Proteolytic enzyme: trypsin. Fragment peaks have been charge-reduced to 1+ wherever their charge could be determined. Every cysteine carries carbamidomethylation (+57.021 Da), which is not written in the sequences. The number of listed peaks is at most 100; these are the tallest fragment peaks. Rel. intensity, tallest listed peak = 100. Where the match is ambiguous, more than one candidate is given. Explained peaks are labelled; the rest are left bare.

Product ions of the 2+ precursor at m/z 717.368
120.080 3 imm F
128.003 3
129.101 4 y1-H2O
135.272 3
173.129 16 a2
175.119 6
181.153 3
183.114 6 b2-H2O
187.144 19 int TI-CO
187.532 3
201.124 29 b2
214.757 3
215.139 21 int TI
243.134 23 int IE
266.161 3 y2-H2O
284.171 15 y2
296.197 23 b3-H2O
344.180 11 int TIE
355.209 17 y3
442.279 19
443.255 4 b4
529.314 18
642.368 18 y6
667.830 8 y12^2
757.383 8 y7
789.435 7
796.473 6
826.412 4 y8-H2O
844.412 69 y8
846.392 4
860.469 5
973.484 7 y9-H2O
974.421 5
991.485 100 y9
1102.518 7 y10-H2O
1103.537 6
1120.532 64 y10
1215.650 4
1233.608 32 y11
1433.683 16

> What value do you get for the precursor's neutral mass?
The value is 1432.721 Da, the product of (m/z − 1.00728) and 2.

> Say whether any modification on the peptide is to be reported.
No, none to report.

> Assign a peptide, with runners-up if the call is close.
- VTIEFSDSSIAHK, probability 99%

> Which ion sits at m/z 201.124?
The peak at m/z 201.124 is the ion b2, which here means the first 2 residues (VT), charge 1+.

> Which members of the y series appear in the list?
y2, y3, y6, y7, y8, y9, y10, y11 and y12.